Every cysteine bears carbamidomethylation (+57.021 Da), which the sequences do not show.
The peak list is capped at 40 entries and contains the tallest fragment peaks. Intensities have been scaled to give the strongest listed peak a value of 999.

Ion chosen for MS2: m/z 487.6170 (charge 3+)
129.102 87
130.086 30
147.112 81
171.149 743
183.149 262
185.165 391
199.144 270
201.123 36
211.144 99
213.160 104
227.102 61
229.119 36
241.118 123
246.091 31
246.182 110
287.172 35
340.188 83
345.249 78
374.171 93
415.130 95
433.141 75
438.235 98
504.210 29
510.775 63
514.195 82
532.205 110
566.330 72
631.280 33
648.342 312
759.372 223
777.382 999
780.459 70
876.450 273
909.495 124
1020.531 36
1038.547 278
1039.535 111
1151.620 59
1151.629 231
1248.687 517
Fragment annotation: 147.112 -> y1 | 438.235 -> y4 | 566.330 -> y5 | 780.459 -> y7 | 909.495 -> y8 | 1038.547 -> y9 | 1151.629 -> y10 | 1248.687 -> y11 | 213.160 -> b2 | 129.102 -> y1-H2O | 130.086 -> y1-NH3 | 1020.531 -> y9-H2O | 510.775 -> y9-H2O++ | 185.165 -> a2 | 340.188 -> internal-PLE
Interpretation: LVPLEETIKGFSK (confidence 0.99)
Chemical formula: C68H113N15O20 | Calculated monoisotopic mass: 1459.8286 Da | Precursor mass error: +0.4 ppm | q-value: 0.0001 | Observed mass: 1459.829 Da | Residues whose order the peaks leave open: L1-V2, T7-I8, G10-S12

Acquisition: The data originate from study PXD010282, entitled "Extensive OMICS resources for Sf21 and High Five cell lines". Species listed for the study: Spodoptera frugiperda and Trichoplusia ni. Experimental condition: strain: High Five; material: cells; extract: tryptic peptides, high pH reversed-phase prefractionated; method: MaxQuant Andromeda peak list, HCD FTMS. The digestion used trypsin. Processing: isotope clusters collapsed and converted to charge 1; other peaks left as measured.